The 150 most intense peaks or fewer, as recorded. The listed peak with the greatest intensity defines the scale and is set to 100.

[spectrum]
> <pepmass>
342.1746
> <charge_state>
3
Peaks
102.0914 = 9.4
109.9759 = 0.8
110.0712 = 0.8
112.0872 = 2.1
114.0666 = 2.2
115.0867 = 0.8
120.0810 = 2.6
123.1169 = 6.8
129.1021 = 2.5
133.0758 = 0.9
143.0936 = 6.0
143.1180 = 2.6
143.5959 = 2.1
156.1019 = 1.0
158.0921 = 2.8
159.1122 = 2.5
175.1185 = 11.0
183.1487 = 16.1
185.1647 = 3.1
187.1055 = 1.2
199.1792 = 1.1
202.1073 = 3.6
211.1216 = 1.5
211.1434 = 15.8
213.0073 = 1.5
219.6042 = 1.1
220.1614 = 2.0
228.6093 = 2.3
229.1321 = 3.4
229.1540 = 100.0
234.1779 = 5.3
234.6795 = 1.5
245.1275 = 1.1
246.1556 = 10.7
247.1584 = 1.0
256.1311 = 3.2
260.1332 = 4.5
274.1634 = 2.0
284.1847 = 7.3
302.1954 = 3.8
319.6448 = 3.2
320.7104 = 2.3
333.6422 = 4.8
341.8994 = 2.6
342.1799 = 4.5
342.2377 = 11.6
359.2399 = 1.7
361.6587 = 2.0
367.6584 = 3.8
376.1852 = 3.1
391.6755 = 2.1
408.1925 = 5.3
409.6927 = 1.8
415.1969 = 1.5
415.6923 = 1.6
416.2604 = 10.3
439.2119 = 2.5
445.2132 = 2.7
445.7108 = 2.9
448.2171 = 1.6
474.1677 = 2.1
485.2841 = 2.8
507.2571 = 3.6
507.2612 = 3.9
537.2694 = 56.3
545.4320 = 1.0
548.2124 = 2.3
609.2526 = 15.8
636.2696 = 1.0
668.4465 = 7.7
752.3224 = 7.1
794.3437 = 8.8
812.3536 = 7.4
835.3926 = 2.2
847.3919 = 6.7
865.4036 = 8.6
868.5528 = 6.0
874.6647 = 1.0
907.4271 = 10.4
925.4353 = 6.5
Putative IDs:
* VLSVGDGIAR plus a calcium ion in place of two protons (+37.947 Da), site not determined (confidence 90%)
From protein: ATP synthase subunit alpha (DASC09_000490, A0AAV5QDC8); Protein positions: 71-80
Peaks accounted for:
112.0872 → imm(R-NH3)
158.0921 → y1-NH3
175.1185 → y1
185.1647 → a2
229.1321 → y2-NH3
246.1556 → y2
247.1584 → y2 isotope
359.2399 → y3
416.2604 → y4
609.2526 → b6
794.3437 → y8-H2O
812.3536 → y8
907.4271 → y9-H2O
925.4353 → y9

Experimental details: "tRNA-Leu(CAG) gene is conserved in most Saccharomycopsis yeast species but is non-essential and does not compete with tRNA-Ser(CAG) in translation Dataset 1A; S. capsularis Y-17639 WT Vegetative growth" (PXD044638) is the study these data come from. The sample derives from Saccharomycopsis capsularis. The study tests whether the conserved tRNA-Leu(CAG) gene in Saccharomycopsis yeasts leads to leucine translation of CUG codons, which are normally read as serine. This dataset holds proteomics of wild-type S. capsularis grown vegetatively on YPD agar, measured as whole cell lysates or pseudo-fractions. Cells scraped from plates, lysed and digested with LysC/trypsin using Preomics iST kit, with or without iST column fractionation; C18 nanoLC (60 or 180 min gradient) on Q Exactive, data-dependent top-12 HCD. The sample: strain: NRRL Y-17639; genotype: wild type; material: cells; medium: YPD agar; time: vegetative growth, 3 days. Proteolytic enzyme: trypsin. Recorded on Q Exactive. Fragment peaks have been charge-reduced to 1+ wherever their charge could be determined.